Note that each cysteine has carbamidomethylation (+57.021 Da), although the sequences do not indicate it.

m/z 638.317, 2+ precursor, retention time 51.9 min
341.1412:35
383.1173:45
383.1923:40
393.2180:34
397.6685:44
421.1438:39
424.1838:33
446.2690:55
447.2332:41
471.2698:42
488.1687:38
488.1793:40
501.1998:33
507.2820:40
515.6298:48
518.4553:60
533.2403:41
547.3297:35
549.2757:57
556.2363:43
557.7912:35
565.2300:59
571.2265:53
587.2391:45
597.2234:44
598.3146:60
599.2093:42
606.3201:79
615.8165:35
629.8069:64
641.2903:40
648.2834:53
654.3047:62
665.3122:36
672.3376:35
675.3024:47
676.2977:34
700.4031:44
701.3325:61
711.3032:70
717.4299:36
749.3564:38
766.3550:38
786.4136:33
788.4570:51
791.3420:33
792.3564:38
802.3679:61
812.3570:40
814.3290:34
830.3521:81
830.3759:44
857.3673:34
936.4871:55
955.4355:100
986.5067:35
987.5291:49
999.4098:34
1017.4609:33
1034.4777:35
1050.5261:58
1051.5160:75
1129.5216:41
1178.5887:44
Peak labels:
m/z 446.27: y(3) +WLK
m/z 547.33: y(4) +T
m/z 788.46: y(6) +QL
m/z 1050.53: y(8) +DM[+15.9949]
m/z 1178.59: y(9) +Q
m/z 341.14: b(3) +PQD
m/z 488.18: b(4) +M[+15.9949]
m/z 830.38: b(7) +QLT
m/z 1129.52: b(9) +WL
m/z 424.18: b(4)-CH4SO
m/z 599.21: b(5)-NH3
m/z 711.30: b(6)-H2O
m/z 812.36: b(7)-H2O
m/z 999.41: b(8)-NH3
m/z 802.37: a(7)
m/z 606.32: prec-CH4SO++
m/z 629.81: prec-NH3++
Best match: PQDM[+15.9949]QLTWLK
Est. probability: 99%
Mods: oxidation on M4 | Calculated monoisotopic mass: 1274.6329 Da | Explained intensity: 28% | Backbone bonds with an ion: 7 of 9 | Precursor neutral mass: 1274.619 Da | Stretches of unproven order: Q5-L6, W8-L9

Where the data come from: Sample details: organism: Macaca fascicularis; material: sperm. Digestion of the proteins employed trypsin. Recorded on timsTOF Pro.